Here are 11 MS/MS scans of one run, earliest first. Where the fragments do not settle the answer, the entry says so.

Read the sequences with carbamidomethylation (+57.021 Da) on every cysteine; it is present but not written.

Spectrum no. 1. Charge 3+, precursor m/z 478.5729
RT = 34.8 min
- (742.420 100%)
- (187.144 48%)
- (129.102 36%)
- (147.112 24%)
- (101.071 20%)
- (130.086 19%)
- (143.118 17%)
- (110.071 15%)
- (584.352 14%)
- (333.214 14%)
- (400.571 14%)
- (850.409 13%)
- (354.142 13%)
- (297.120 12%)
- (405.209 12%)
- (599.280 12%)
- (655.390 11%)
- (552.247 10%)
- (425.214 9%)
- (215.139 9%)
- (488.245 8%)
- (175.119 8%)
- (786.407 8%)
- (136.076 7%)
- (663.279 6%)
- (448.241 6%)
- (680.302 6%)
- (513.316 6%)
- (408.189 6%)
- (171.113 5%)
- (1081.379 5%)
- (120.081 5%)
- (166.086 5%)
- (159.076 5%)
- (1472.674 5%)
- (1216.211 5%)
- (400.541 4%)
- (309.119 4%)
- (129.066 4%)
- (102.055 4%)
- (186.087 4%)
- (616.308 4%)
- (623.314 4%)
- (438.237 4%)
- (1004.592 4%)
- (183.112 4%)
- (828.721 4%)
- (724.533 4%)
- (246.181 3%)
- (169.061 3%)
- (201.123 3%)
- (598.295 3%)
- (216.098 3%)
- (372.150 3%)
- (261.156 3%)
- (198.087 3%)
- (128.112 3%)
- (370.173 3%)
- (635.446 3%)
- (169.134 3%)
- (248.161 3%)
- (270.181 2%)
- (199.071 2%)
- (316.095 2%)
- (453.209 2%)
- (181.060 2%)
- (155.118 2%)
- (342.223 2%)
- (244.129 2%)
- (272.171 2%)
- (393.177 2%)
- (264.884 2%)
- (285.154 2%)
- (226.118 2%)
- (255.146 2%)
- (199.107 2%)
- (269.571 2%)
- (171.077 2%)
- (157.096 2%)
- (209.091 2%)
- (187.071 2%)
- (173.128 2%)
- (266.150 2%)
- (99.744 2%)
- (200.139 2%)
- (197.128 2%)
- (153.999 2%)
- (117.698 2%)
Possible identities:
  EGQGVIGLQM[Oxidation]GSNK 99%
Cleavages seen: 8 of 13
Fragment matches:
m/z 147.112: y1
m/z 261.156: y2
m/z 405.209: y4
m/z 552.247: y5
m/z 680.302: y6
m/z 850.409: y8
m/z 187.071: b2
m/z 372.150: b4
m/z 129.102: y1-18
m/z 130.086: y1-17
m/z 244.129: y2-17
m/z 166.086: y3-17^2
m/z 488.245: y5-64
m/z 616.308: y6-64
m/z 663.279: y6-17
m/z 786.407: y8-64
m/z 169.061: b2-18
m/z 297.120: b3-18
m/z 354.142: b4-18
m/z 453.209: b5-18
m/z 623.314: b7-18
m/z 102.055: a1
m/z 159.076: a2
m/z 270.181: internal GVI
m/z 285.154: internal QGV
m/z 101.071: Q immonium
Apparently also in the isolation window: TLSAALQPR/2 at m/z 478.78, with y1 175.119, b2 215.139, y2 272.171, y4 513.316, y5 584.352, y6 655.390, y7 742.420

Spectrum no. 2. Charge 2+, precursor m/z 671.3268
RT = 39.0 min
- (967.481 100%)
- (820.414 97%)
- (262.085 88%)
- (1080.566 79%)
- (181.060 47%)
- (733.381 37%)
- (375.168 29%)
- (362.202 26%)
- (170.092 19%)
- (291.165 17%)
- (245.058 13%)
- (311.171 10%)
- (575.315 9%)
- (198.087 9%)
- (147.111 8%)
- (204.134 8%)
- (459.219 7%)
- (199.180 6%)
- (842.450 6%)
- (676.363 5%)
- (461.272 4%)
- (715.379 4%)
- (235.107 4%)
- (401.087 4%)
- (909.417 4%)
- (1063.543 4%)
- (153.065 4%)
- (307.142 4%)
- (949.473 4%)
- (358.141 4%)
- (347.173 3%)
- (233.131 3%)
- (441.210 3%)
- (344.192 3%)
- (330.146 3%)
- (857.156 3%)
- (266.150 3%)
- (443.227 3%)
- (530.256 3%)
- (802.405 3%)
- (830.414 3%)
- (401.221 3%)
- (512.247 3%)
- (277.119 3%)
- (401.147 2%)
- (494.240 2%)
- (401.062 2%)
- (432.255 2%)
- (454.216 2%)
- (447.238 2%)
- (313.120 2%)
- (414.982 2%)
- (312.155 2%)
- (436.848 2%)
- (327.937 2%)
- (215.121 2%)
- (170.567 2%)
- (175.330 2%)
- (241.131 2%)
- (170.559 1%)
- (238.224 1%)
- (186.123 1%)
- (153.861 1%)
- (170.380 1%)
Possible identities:
  NM[Oxidation]LFSGTNVASGK 99%
Cleavages seen: 11 of 12; Source protein: Calcium-transporting ATPase (SMA1, Q27779)
Fragment matches:
m/z 147.111: y1
m/z 204.134: y2
m/z 291.165: y3
m/z 362.202: y4
m/z 461.272: y5
m/z 575.315: y6
m/z 676.363: y7
m/z 733.381: y8
m/z 820.414: y9
m/z 967.481: y10
m/z 1080.566: y11
m/z 262.085: b2
m/z 375.168: b3
m/z 186.123: y2-18
m/z 344.192: y4-18
m/z 802.405: y9-18
m/z 949.473: y10-18
m/z 1063.543: y11-17
m/z 198.087: b2-64
m/z 245.058: b2-17
m/z 311.171: b3-64
m/z 358.141: b3-17
m/z 347.173: a3
m/z 235.107: internal FS

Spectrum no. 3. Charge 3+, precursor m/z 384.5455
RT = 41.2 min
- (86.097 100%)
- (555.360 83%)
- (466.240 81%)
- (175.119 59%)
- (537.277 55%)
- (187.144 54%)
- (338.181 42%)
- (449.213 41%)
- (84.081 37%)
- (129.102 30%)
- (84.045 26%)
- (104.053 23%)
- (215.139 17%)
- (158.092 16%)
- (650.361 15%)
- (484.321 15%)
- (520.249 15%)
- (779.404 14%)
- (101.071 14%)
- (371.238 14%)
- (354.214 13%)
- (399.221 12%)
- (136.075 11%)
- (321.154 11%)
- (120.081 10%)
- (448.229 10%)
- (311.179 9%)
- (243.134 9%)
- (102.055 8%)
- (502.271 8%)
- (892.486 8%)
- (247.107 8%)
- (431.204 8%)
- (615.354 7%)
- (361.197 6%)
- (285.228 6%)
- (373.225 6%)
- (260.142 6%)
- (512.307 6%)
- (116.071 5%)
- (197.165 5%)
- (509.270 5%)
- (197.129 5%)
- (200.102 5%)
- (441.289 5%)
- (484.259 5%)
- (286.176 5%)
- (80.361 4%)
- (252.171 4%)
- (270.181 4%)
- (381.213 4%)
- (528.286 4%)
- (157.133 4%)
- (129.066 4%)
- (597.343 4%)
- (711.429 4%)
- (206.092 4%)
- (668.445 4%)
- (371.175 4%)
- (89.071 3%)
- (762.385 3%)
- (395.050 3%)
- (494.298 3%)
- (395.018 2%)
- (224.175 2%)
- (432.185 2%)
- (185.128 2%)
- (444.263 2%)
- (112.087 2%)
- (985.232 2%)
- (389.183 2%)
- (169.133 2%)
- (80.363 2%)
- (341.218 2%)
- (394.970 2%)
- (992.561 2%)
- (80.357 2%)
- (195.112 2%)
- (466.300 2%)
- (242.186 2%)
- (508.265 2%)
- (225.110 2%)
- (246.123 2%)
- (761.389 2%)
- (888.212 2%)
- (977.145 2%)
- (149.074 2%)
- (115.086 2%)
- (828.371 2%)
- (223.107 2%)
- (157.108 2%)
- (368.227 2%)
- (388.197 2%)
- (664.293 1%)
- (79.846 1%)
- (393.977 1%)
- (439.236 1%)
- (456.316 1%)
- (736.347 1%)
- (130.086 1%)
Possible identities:
  MKLELAQYR 99%
Cleavages seen: 7 of 8; Source protein: ATP synthase subunit alpha (G4VLJ0)
Fragment matches:
m/z 175.119: y1
m/z 338.181: y2
m/z 466.240: y3
m/z 537.277: y4
m/z 650.361: y5
m/z 779.404: y6
m/z 892.486: y7
m/z 260.142: b2
m/z 373.225: b3
m/z 502.271: b4
m/z 615.354: b5
m/z 157.108: y1-18
m/z 158.092: y1-17
m/z 321.154: y2-17
m/z 448.229: y3-18
m/z 449.213: y3-17
m/z 225.110: y3-17^2
m/z 520.249: y4-17
m/z 761.389: y6-18
m/z 484.259: b4-18
m/z 597.343: b5-18
m/z 157.133: internal LA-28
m/z 185.128: internal LA
m/z 200.102: internal AQ
m/z 215.139: internal LE-28
m/z 242.186: internal KL
m/z 243.134: internal LE
m/z 84.045: E-18 immonium
m/z 84.081: K-17 immonium
m/z 86.097: L/I immonium
m/z 101.071: Q immonium
m/z 102.055: E immonium
m/z 104.053: M immonium
m/z 112.087: R-17 immonium
m/z 136.075: Y immonium

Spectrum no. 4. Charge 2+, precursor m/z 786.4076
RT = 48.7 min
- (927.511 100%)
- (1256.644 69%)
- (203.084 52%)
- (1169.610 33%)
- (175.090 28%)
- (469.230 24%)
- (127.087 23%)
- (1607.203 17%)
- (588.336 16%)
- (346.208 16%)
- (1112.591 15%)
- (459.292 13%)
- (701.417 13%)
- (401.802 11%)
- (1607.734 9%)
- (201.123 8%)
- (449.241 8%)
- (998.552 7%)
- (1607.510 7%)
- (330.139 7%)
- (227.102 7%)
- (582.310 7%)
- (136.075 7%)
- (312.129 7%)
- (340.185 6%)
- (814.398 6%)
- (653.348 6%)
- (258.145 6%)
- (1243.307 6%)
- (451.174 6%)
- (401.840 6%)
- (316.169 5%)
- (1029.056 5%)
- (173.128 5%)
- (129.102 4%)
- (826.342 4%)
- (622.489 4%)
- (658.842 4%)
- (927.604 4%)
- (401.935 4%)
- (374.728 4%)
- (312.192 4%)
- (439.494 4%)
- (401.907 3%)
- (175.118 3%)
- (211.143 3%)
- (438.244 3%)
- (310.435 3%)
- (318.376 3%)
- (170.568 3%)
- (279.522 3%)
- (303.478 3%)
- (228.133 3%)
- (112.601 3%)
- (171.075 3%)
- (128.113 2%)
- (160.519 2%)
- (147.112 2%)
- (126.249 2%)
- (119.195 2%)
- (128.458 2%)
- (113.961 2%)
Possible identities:
  AMISGGGAPEIEIAQK 99%
Cleavages seen: 11 of 15; Source protein: T-complex protein 1 subunit delta (G4VHD9)
Fragment matches:
m/z 147.112: y1
m/z 346.208: y3
m/z 459.292: y4
m/z 588.336: y5
m/z 701.417: y6
m/z 927.511: y8
m/z 998.552: y9
m/z 1112.591: y11
m/z 1169.610: y12
m/z 1256.644: y13
m/z 203.084: b2
m/z 316.169: b3
m/z 129.102: y1-18
m/z 258.145: y2-17
m/z 175.090: a2
m/z 173.128: internal IS-28
m/z 201.123: internal IS
m/z 227.102: internal PE
m/z 340.185: internal PEI
m/z 469.230: internal PEIE
m/z 582.310: internal PEIEI
m/z 653.348: internal PEIEIA

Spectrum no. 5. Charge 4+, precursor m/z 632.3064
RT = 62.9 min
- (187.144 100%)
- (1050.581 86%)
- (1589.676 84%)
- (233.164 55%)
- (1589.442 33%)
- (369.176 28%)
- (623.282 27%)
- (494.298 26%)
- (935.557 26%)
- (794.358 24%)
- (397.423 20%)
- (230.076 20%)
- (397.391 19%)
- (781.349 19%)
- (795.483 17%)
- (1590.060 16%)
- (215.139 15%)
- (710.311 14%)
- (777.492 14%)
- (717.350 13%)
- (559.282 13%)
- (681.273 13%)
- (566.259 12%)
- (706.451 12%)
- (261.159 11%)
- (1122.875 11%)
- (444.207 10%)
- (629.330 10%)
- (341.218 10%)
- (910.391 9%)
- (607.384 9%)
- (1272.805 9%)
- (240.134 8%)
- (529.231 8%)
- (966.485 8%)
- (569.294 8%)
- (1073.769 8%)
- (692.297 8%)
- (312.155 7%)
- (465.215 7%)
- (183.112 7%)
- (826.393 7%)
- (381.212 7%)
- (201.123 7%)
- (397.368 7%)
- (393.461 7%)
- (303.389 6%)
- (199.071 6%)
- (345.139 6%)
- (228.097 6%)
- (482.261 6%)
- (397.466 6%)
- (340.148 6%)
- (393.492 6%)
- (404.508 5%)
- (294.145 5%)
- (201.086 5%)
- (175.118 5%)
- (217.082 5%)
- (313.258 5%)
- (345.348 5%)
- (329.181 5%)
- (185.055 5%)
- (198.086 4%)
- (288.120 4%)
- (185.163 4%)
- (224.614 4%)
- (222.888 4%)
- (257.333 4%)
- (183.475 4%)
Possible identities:
  IFPAAELSEQISTAGTEASGTGNM[Oxidation]K 90%
Cleavages seen: 9 of 24; Source protein: Alpha-1,4 glucan phosphorylase (A0A3Q0KNL7)
Fragment matches:
m/z 294.145: y2
m/z 465.215: y4
m/z 566.259: y5
m/z 623.282: y6
m/z 710.311: y7
m/z 781.349: y8
m/z 910.391: y9
m/z 261.159: b2
m/z 629.330: b6
m/z 559.282: y6-64
m/z 692.297: y7-18
m/z 717.350: y8-64
m/z 233.164: a2

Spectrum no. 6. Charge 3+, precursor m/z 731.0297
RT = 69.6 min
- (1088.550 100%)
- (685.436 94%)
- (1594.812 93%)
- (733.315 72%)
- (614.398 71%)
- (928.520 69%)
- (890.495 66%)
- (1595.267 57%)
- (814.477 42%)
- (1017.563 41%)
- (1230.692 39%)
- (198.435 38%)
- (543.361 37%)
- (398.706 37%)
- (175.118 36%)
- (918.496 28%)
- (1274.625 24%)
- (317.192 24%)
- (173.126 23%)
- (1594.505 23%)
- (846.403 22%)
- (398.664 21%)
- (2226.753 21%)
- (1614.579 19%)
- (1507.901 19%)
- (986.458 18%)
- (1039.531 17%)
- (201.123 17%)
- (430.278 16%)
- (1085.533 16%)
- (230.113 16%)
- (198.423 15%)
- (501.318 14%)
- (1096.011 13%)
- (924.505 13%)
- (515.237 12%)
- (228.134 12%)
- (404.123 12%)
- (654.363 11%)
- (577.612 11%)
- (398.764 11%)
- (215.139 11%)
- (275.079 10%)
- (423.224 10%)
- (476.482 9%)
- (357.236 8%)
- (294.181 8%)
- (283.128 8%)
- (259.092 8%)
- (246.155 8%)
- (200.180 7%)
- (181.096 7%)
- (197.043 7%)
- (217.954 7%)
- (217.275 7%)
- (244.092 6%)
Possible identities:
  TPGFSGADIASVCNEAALIAAR 99%
Cleavages seen: 12 of 21; Source protein: Afg3-like protein 2 (M41 family) (A0A3Q0KS05)
Fragment matches:
m/z 175.118: y1
m/z 246.155: y2
m/z 317.192: y3
m/z 430.278: y4
m/z 543.361: y5
m/z 614.398: y6
m/z 685.436: y7
m/z 814.477: y8
m/z 928.520: y9
m/z 1088.550: y10
m/z 733.315: b8
m/z 846.403: b9
m/z 181.096: b2-18
m/z 986.458: b11-18
m/z 1085.533: b12-18
m/z 228.134: a3
m/z 244.092: internal NE
m/z 275.079: internal CN
m/z 404.123: internal CNE

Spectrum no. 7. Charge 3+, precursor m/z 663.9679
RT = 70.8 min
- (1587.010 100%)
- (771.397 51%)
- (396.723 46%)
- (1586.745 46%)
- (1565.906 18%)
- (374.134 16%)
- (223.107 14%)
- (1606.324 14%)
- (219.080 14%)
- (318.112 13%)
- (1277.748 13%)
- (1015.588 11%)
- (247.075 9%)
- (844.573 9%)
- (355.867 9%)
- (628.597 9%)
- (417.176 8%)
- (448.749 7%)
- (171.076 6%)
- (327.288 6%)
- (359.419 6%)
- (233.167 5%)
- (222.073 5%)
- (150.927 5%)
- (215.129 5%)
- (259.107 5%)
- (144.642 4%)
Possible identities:
  DMAVATGGIVFGDEADMYK 60%
Fragment matches:
m/z 247.075: b2
m/z 318.112: b3
m/z 417.176: b4
m/z 219.080: a2

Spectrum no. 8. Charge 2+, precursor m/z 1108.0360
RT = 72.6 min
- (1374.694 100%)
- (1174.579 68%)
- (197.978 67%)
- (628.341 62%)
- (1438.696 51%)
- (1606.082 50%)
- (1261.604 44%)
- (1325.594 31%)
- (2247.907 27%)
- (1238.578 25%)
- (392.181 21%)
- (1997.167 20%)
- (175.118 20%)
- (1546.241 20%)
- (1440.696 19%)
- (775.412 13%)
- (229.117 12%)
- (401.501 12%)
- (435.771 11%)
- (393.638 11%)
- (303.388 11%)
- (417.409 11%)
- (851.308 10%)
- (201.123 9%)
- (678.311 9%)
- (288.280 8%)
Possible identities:
  DLYANTVLSGGTTM[Oxidation]FPGIADR 90%
Cleavages seen: 9 of 20; Source protein: Actin-2 (P53471)
Fragment matches:
m/z 175.118: y1
m/z 628.341: y6
m/z 775.412: y7
m/z 1238.578: y12
m/z 1325.594: y13
m/z 1438.696: y14
m/z 229.117: b2
m/z 392.181: b3
m/z 678.311: b6
m/z 1374.694: y14-64
m/z 1174.579: b12-18
m/z 201.123: a2

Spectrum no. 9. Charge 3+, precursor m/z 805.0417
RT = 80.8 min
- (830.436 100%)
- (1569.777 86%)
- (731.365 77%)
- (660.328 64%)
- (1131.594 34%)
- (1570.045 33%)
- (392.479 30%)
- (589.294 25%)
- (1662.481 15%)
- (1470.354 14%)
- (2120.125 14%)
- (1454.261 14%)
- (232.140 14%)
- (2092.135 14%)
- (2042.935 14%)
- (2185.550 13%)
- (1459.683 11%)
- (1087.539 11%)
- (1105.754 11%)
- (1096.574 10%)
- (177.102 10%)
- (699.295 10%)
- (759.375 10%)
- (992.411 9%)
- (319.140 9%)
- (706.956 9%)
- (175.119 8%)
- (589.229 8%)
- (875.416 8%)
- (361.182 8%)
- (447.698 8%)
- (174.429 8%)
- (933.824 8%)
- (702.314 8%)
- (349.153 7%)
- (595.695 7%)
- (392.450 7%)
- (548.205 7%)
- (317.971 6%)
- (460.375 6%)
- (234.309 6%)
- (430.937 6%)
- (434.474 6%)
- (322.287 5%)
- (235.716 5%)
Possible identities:
  SASDM[Oxidation]VLADDNFSTIVAAVEEGR 90%
Cleavages seen: 8 of 22; Source protein: Calcium-transporting ATPase (SMA1, Q27779)
Fragment matches:
m/z 175.119: y1
m/z 232.140: y2
m/z 361.182: y3
m/z 589.294: y5
m/z 660.328: y6
m/z 731.365: y7
m/z 830.436: y8
m/z 1131.594: y11
m/z 589.229: b6-18
m/z 702.314: b7-18
m/z 349.153: internal NFS

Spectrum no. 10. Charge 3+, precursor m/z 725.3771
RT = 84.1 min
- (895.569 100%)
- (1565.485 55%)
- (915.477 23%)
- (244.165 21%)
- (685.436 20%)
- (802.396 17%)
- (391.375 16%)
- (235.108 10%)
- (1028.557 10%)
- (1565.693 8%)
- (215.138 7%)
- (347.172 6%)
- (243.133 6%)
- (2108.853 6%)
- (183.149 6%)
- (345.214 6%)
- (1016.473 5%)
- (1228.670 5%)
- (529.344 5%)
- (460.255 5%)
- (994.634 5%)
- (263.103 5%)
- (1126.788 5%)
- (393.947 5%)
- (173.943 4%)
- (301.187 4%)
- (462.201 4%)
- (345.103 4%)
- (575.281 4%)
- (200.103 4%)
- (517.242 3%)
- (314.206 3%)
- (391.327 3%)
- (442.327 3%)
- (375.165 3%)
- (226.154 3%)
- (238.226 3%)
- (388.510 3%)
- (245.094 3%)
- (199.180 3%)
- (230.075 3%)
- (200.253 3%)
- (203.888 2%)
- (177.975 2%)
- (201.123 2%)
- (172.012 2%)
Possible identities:
  LEESPGGYLSILLNDDLTPK 90%
Cleavages seen: 7 of 19
Fragment matches:
m/z 244.165: y2
m/z 345.214: y3
m/z 802.396: y7
m/z 915.477: y8
m/z 1028.557: y9
m/z 1228.670: y11
m/z 243.133: b2
m/z 226.154: y2-18
m/z 215.138: a2
m/z 314.206: internal LSI
m/z 345.103: internal NDD
m/z 375.165: internal PGGY
m/z 575.281: internal PGGYLS

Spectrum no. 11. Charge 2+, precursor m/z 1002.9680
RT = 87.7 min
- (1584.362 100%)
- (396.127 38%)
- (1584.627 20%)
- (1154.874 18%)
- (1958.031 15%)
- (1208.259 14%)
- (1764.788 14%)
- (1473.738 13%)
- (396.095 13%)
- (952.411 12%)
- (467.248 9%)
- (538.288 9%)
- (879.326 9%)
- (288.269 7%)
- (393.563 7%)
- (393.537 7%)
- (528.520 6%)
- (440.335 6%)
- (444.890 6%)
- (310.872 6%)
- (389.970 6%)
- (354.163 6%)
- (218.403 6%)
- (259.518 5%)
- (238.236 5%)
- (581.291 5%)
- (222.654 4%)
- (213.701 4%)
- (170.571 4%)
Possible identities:
  [Gln->pyro-Glu]-QIELALWDTAGQEDYNR 90%
Cleavages seen: 4 of 16
Fragment matches:
m/z 952.411: y8
m/z 354.163: b3
m/z 467.248: b4
m/z 538.288: b5

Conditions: This one is from Schistosoma mansoni. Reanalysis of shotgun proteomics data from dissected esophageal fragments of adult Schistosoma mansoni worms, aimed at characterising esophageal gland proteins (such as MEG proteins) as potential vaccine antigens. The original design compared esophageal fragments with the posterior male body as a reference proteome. Recorded for this sample: material: esophageal fragment of adult worm; time: adult, 45 days after mouse infection. Proteins were digested with trypsin. Instrument | Q Exactive HF.